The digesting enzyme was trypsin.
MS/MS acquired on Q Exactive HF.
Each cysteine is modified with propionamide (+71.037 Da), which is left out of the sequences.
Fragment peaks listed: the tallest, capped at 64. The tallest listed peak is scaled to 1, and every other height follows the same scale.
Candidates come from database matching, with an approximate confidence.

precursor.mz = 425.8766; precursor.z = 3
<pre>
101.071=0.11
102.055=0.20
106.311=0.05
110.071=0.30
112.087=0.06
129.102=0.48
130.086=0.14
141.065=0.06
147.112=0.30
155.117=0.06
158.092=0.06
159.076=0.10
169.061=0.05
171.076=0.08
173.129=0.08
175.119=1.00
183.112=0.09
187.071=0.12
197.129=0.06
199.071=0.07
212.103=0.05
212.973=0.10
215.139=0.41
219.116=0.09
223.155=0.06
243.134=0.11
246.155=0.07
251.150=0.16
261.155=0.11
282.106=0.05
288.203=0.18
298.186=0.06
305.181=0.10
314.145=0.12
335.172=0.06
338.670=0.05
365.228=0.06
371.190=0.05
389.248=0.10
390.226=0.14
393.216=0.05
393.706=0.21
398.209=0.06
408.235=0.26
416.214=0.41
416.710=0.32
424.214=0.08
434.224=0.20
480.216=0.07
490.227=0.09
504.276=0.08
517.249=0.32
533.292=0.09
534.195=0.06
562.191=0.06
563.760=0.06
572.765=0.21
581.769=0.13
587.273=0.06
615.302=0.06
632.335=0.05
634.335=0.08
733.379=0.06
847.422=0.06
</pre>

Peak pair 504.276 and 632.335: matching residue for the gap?
Spacing 128.059 -> glutamine (Q), residue mass 128.059.

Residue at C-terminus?
Lysine, K.

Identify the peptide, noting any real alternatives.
{"LEGENTQDKNK": "99%"}

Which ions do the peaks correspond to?
101.071 (imm Q); 102.055 (imm E); 129.102 (y1-H2O+); 130.086 (y1-NH3+); 147.112 (y1+); 215.139 (a2+); 243.134 (b2+); 261.155 (y2+); 389.248 (y3+); 424.214 (y7++); 480.216 (y8-NH3++); 504.276 (y4+); 517.249 (y9++); 572.765 (y10-H2O++); 581.769 (y10++); 615.302 (y5-NH3+); 632.335 (y5+); 733.379 (y6+); 847.422 (y7+)

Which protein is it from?
Staphylococcal nuclease domain-containing protein 1 (SND1, Q863B3), residues 378 to 388.

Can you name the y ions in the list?
y1, y2, y3, y4, y5, y6, y7, y9 and y10.

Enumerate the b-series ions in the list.
b2.

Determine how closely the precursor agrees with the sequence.
From the calculated m/z, 425.8774, an error of -1.8 ppm follows.